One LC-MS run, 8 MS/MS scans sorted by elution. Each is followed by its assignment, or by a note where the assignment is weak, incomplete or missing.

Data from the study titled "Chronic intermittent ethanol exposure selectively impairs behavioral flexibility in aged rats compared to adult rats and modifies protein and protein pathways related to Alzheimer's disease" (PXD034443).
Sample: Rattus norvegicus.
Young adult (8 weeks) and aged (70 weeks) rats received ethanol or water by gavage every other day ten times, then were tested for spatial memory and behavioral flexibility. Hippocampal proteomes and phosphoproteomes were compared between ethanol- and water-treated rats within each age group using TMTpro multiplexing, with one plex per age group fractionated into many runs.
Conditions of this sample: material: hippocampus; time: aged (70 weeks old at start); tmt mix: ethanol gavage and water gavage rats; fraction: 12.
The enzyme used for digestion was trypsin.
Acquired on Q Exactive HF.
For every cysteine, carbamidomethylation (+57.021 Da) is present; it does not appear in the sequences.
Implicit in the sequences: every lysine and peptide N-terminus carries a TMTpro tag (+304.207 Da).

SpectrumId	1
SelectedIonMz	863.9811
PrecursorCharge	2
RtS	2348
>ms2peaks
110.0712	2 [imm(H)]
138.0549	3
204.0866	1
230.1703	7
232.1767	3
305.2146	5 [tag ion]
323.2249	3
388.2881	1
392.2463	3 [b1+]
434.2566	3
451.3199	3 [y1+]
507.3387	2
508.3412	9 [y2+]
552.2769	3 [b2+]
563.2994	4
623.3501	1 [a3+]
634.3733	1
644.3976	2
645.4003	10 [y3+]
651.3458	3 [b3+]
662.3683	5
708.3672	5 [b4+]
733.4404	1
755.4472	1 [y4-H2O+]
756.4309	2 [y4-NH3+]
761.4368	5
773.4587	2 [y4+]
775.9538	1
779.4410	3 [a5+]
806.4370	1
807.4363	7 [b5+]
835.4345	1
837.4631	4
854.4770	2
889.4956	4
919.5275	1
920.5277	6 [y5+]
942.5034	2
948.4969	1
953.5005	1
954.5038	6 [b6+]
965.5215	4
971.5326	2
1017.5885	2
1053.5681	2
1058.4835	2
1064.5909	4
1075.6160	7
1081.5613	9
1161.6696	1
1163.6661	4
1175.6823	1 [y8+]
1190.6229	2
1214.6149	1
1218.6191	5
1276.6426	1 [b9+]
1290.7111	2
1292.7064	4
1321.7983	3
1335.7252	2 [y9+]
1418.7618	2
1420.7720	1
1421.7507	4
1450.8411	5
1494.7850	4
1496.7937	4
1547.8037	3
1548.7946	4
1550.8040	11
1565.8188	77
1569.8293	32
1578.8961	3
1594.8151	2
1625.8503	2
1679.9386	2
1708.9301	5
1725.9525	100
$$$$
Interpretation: SCVGVFQHGK (good, 90%)
Modifications: only the fixed ones | Cleavages seen: 9 of 9 | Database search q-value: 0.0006 | Measured neutral mass: 1725.948 Da | Specificity: one end was not made by the enzyme

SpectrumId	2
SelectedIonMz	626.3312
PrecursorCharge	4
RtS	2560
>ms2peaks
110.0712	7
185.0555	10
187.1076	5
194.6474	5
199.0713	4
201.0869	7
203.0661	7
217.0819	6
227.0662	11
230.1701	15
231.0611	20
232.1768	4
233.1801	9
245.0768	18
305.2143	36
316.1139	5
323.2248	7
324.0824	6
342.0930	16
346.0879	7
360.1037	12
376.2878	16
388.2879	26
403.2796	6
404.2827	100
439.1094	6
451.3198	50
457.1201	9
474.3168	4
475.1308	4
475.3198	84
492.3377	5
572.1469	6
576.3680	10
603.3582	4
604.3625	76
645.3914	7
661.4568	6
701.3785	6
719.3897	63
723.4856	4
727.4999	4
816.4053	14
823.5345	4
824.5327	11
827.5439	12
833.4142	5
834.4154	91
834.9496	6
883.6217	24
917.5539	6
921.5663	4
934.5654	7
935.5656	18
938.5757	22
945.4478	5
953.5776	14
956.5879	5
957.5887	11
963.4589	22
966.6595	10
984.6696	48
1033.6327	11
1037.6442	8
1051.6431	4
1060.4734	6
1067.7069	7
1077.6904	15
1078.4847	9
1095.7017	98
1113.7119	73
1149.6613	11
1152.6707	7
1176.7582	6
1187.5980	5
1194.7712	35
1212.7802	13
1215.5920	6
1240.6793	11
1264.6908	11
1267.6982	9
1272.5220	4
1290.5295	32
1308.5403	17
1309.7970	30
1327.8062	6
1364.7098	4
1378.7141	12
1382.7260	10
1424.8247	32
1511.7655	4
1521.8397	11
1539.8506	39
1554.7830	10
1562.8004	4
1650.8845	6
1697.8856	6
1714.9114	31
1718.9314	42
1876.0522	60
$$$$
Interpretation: no peptide assigned
Measured neutral mass: 2501.296 Da

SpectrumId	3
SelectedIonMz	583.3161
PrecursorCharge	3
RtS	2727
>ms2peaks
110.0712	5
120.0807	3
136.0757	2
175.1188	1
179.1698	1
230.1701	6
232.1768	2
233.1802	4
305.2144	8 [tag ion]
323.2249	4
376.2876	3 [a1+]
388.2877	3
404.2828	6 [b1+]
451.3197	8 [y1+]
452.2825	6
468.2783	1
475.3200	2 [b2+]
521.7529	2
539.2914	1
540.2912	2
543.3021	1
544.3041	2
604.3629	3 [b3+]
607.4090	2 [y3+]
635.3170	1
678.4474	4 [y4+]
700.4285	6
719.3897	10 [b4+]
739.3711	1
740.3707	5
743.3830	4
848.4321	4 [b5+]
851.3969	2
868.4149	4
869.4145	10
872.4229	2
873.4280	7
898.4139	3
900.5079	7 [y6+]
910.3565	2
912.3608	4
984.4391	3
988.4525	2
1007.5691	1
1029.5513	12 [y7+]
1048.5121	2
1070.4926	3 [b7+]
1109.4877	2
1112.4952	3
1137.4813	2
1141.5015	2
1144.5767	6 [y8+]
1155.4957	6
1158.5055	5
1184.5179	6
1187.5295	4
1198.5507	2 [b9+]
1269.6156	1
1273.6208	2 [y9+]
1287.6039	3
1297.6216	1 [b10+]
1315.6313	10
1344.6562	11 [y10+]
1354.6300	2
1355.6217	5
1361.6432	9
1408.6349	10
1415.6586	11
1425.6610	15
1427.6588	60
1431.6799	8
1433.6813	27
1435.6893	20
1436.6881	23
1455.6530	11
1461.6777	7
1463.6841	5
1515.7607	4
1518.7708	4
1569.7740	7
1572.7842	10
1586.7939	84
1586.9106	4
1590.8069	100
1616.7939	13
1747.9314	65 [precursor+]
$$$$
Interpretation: VAEDEAEAGVK plus a sodium ion in place of a proton (+21.982 Da), site not determined (tentative, 40%); anything else (tentative, 60%)
Measured neutral mass: 1746.926 Da

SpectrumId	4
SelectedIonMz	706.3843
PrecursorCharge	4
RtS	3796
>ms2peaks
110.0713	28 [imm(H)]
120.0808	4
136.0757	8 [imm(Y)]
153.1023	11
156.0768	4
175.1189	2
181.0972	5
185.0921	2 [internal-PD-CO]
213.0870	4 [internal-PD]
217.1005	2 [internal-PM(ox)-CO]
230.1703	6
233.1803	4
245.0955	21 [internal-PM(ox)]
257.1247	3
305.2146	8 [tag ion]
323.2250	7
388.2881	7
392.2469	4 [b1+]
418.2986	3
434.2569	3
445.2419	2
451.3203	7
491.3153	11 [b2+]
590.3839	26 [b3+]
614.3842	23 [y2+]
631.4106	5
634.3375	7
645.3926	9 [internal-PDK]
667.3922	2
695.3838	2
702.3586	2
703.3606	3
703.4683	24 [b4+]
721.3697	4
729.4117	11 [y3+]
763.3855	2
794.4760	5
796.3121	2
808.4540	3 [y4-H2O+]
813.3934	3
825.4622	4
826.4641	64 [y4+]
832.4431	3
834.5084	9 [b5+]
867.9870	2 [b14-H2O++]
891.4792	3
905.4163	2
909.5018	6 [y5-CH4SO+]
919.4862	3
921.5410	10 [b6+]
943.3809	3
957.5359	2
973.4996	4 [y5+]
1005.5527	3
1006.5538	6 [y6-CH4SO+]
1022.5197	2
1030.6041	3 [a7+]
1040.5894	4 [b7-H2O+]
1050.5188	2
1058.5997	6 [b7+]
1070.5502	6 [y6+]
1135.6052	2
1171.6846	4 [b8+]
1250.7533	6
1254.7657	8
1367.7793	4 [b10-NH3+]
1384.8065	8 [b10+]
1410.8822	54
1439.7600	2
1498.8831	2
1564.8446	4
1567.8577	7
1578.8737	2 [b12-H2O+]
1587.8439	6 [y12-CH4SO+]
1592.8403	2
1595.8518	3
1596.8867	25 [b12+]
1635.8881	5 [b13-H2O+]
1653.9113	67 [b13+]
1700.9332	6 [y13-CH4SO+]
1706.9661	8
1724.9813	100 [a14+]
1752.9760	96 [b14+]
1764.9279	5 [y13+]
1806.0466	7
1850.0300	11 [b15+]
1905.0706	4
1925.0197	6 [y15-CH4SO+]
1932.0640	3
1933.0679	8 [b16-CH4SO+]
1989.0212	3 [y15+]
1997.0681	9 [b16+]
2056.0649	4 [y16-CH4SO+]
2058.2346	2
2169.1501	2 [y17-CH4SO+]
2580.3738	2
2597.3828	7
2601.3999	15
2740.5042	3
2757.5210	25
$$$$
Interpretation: SVVLMSHLGRPDGVPM(ox)PDKY (firm, 98%)
Modifications: oxidation on M16 | Cleavages seen: 16 of 19 | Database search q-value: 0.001 | Measured neutral mass: 2821.508 Da | Specificity: one end was not made by the enzyme

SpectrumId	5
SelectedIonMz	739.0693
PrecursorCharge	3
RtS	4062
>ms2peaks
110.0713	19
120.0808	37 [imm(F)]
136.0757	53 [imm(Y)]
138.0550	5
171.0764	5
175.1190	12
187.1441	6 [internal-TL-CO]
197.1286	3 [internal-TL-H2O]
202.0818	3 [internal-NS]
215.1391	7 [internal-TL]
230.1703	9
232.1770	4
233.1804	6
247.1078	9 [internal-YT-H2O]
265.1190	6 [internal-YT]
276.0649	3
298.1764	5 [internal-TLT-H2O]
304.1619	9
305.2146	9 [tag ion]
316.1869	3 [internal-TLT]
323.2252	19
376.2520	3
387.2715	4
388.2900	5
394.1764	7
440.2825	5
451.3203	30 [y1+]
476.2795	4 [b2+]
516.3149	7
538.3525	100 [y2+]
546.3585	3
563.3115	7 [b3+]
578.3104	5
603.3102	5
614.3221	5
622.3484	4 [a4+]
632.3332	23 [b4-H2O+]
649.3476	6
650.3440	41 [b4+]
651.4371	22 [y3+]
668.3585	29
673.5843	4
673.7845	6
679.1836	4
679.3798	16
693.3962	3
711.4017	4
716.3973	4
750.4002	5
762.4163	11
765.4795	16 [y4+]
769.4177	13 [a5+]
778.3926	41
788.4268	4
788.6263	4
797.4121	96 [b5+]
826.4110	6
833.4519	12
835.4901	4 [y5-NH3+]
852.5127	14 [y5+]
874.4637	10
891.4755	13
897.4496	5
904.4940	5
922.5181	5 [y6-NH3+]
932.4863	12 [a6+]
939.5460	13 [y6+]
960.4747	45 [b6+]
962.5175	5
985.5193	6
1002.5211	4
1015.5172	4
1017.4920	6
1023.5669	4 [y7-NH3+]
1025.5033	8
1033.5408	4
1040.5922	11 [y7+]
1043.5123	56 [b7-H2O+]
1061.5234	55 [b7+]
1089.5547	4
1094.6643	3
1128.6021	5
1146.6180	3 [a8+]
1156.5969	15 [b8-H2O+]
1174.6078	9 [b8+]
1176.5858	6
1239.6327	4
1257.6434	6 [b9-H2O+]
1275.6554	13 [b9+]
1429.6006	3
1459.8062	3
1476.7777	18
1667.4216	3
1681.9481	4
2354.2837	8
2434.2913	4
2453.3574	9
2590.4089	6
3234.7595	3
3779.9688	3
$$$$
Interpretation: GNSSFYTLTSSNISK isolated at M+1 (firm, 99%)
Modifications: only the fixed ones | Cleavages seen: 13 of 14 | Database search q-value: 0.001 | Measured neutral mass: 2214.186 Da (M+1 peak)

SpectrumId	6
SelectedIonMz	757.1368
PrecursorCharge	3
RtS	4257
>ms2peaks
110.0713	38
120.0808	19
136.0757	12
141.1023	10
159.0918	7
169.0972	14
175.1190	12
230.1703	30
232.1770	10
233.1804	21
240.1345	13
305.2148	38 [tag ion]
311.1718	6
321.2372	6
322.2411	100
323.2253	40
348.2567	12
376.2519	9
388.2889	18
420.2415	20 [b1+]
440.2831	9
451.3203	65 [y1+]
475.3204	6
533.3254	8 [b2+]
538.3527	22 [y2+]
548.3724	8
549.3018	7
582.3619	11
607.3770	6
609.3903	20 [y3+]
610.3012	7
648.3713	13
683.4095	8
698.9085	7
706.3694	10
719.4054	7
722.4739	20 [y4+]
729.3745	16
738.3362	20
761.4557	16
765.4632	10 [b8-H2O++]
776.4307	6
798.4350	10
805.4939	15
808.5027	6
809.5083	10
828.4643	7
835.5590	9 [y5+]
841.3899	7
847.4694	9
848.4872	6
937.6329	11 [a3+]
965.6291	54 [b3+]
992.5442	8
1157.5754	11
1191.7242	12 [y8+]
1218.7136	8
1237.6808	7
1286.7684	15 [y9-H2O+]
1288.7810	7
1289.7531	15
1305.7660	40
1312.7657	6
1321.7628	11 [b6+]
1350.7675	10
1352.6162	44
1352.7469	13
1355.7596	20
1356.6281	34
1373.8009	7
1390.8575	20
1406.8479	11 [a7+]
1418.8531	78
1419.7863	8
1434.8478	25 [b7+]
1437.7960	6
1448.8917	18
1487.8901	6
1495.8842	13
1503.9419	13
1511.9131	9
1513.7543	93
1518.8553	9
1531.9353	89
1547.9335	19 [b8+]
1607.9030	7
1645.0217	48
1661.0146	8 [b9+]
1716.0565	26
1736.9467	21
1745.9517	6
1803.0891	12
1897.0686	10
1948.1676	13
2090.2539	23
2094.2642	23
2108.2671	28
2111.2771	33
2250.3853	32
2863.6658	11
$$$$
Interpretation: DLKP(ox)ENLLLASK (fair, 65%); anything else (speculative, 35%)
Measured neutral mass: 2268.389 Da

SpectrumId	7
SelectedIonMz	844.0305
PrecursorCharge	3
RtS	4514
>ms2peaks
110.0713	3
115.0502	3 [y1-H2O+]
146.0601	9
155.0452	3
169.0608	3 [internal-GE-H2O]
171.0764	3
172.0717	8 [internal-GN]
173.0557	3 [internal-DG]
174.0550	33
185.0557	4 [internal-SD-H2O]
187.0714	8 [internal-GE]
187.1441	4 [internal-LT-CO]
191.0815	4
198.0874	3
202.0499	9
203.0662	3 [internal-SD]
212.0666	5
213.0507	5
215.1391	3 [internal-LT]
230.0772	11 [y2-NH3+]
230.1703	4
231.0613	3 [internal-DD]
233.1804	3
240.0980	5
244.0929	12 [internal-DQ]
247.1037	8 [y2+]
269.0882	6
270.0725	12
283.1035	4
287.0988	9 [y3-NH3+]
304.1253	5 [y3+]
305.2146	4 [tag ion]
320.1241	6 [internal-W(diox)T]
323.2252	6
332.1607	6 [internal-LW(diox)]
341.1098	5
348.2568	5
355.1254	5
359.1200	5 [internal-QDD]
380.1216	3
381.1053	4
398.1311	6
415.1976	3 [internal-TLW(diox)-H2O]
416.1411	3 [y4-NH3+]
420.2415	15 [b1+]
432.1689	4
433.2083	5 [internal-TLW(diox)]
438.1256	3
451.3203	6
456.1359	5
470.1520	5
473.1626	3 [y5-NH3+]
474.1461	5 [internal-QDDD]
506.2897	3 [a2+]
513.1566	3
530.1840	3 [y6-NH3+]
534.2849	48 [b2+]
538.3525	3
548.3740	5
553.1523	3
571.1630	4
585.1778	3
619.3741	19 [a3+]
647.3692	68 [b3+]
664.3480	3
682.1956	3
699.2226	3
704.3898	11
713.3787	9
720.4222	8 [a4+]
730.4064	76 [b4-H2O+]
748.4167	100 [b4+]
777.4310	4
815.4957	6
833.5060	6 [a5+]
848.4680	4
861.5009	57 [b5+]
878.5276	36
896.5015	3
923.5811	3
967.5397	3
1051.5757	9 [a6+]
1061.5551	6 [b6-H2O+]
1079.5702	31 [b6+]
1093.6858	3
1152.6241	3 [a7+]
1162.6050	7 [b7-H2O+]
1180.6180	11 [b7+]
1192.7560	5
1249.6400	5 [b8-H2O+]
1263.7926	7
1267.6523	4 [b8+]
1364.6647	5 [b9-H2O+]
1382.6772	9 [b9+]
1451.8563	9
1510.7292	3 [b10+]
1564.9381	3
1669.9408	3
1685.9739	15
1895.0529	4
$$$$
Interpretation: DNLTLW(diox)TSDQQDDDGGEGNN (good, 90%)
Modifications: dioxidation on W6 | Cleavages seen: 12 of 19 | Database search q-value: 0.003 | Measured neutral mass: 2529.070 Da

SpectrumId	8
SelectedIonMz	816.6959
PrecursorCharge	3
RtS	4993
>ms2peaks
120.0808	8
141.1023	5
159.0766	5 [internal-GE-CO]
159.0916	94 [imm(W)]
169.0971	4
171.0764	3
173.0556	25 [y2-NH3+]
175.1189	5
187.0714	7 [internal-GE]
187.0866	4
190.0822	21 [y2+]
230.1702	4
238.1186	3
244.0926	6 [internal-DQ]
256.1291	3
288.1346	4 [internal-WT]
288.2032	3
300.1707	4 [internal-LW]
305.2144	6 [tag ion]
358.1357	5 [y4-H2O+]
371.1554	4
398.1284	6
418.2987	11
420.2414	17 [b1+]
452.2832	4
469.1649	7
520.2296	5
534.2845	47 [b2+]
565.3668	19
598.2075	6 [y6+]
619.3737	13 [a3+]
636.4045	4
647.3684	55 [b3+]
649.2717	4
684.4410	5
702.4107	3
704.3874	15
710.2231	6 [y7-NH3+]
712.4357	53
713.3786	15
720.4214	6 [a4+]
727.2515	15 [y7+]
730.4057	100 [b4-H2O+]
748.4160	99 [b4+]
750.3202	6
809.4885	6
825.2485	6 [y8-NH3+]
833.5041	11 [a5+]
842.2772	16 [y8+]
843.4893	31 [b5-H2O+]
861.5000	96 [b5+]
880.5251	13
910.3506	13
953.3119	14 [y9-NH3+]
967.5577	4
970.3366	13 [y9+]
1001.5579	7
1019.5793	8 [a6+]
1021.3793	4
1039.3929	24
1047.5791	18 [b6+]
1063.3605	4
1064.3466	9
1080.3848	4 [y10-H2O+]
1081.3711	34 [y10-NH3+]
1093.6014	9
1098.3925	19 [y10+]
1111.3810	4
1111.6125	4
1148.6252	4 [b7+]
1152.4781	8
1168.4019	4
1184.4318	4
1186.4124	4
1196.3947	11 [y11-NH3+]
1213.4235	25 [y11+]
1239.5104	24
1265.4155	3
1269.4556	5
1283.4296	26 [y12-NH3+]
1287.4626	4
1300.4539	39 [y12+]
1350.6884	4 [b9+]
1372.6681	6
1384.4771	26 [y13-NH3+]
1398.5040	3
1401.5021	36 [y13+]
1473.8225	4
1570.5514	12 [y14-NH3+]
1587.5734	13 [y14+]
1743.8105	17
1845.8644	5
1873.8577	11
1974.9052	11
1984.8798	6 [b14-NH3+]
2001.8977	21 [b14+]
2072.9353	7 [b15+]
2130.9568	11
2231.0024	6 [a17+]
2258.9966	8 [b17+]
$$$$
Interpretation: DNLTLWTSDQQDEEAGEGN with a sodium ion in place of a proton (+21.982 Da) (unlocalised) (good, 90%)
Measured neutral mass: 2447.066 Da